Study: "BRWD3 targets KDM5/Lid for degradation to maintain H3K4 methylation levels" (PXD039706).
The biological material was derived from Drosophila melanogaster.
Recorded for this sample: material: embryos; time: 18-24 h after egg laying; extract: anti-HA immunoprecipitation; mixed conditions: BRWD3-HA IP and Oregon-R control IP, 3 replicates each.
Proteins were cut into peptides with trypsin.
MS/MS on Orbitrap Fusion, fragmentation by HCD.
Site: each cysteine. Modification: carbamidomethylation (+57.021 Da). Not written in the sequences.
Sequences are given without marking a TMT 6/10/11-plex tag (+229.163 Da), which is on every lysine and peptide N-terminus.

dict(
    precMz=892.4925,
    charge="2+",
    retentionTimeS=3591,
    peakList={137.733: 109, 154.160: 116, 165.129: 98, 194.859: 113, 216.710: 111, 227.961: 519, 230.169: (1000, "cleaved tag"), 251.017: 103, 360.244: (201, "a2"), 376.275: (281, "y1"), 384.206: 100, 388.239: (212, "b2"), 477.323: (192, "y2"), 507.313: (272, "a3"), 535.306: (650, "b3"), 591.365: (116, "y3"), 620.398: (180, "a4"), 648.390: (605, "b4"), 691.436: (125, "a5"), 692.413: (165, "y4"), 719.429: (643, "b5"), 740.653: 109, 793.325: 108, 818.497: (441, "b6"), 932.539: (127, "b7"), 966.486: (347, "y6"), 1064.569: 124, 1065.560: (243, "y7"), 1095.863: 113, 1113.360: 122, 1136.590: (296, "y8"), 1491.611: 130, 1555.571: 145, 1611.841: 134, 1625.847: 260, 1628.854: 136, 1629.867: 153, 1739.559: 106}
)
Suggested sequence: GTFLAVNCTNTK (very high)
Formula: C72[13C]8H132N18[15N]2O23S; Theoretical neutral mass: 1782.9704 Da; Explained intensity: 68%; Bonds covered: 10 of 11; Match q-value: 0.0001; Taxon: Drosophila melanogaster; Neutral mass: 1782.970 Da